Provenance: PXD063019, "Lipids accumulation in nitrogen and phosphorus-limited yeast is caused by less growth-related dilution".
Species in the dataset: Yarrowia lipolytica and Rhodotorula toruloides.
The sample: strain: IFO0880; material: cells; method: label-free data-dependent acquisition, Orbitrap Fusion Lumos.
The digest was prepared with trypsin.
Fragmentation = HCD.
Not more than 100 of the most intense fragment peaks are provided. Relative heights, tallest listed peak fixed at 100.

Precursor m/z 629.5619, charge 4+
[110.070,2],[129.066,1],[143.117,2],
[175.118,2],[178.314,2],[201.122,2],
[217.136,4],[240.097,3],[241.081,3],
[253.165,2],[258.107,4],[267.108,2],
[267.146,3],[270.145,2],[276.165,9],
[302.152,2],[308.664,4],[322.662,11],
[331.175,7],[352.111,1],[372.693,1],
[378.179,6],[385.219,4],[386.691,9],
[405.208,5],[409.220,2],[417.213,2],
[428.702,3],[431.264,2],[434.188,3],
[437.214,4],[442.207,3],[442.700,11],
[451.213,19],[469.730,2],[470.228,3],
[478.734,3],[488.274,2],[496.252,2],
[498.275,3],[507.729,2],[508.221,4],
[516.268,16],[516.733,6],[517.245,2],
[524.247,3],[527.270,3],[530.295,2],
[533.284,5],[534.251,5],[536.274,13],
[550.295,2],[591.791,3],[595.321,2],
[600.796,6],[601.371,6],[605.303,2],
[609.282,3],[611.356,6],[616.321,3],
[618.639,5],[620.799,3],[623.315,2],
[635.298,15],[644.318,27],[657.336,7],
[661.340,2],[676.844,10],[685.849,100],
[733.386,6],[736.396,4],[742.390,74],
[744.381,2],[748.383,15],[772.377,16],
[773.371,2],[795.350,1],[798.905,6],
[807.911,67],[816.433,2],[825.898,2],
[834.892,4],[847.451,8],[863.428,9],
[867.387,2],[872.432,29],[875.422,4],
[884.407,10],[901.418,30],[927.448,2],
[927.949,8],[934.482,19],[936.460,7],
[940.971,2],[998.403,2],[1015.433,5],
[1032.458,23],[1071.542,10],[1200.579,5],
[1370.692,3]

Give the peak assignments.
y12^2+ 685.849, y13^2+ 742.390, y14^2+ 807.911, b7 901.418, y15^2+ 872.432, b5 644.318, b8 1032.458, b7^2+ 451.213, y8 934.482, b6 772.377, y5 635.298, y6 748.383, y9^2+ 536.274, b7-17^2+ 442.700, b5^2+ 322.662, y9 1071.542, y12-18^2+ 676.844, b6^2+ 386.691, y15-18^2+ 863.428, y2 276.165, y7 847.451, y16-17^2+ 927.949, y16^2+ 936.460, y11^2+ 657.336, y10^2+ 600.796, y13-18^2+ 733.386, b8^2+ 516.733, y14-18^2+ 798.905, b6-17^2+ 378.179, y3 405.208, y10 1200.579, y4 534.251, b8-17 1015.433, GLEH internal 437.214, b14^2+ 834.892, b15-18^2+ 875.422, b3 385.219, b8-17^2+ 508.221, QE internal 258.107, y12 1370.692, b7-18^2+ 442.207, y10-18^2+ 591.791, y9-18^2+ 527.270, a5 616.321, QE-18 internal 240.097, b16^2+ 940.971, imm. H 110.070, y1 175.118, EH internal 267.108, MIG internal 302.152, b2-17 253.165, y16-18^2+ 927.448, a6 744.381, b8-18^2+ 507.729

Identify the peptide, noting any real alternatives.
#1 LRDMQQEMIGLEHSVLTEETR 99%

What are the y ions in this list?
y1, y2, y3, y4, y5, y6, y7, y8, y9, y10, y11, y12, y13, y14, y15 and y16.

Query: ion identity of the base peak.
That's y12^2+ at m/z 685.849, in other words the last 12 residues (GLEHSVLTEETR), charge 2+.

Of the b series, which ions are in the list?
b3, b5, b6, b7, b8, b14 and b16.